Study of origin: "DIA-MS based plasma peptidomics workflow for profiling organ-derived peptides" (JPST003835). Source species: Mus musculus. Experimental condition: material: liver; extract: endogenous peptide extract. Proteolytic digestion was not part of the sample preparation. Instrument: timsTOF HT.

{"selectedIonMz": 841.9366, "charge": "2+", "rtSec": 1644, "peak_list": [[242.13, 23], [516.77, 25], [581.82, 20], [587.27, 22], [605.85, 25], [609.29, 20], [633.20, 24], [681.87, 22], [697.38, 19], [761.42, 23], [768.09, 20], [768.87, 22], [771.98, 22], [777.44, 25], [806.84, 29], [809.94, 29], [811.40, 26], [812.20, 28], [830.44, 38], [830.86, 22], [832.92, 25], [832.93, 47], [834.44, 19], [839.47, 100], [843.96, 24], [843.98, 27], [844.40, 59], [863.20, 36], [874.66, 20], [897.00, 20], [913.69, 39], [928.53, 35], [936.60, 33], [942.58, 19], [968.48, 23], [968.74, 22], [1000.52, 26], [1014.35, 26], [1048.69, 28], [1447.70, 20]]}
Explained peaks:
  839.47 y8
  844.40 b7
  809.94 parent-CH4SO++
  832.93 parent-H2O++
Call: EKWM[Oxidation]GPVPPTANARL, probability 0.60; or something else, probability 0.40
Observed mass: 1681.859 Da